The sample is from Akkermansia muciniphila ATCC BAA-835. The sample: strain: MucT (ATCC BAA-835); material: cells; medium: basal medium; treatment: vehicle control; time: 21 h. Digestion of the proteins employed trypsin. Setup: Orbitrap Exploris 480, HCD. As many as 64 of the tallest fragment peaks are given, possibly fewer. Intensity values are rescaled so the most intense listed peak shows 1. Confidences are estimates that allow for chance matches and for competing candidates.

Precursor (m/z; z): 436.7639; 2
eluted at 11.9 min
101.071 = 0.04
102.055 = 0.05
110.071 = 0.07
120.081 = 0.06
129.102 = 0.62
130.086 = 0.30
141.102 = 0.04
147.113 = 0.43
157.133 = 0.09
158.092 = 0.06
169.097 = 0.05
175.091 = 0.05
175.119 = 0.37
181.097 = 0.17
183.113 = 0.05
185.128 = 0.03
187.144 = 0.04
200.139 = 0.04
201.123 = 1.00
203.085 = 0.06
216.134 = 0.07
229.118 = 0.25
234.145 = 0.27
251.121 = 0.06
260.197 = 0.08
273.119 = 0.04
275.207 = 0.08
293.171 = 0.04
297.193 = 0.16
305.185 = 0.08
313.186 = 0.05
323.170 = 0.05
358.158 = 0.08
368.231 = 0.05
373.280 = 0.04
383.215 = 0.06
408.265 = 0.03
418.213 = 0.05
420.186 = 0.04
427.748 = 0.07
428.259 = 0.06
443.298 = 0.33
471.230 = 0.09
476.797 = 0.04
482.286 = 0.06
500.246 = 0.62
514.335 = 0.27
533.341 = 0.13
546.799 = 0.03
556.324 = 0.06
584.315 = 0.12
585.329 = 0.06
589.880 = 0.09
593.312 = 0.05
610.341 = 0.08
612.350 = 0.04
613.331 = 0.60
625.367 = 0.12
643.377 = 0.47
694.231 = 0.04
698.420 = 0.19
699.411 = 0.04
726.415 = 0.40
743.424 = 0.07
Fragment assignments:
147.11: y1+ +K
260.20: y2+ +L
373.28: y3+ +L
500.25: b4+
613.33: b5+ +L
726.42: b6+ +L
129.10: y1-H2O+
130.09: y1-NH3+
698.42: a6+
358.16: internal-DEL
102.06: imm(E)
Proposed peptide: RVDELLK
Confidence in the match: 35%
Other contenders: VREDILK (prob. 25%); none of these (prob. 40%)
More than one sequence is compatible with the scan.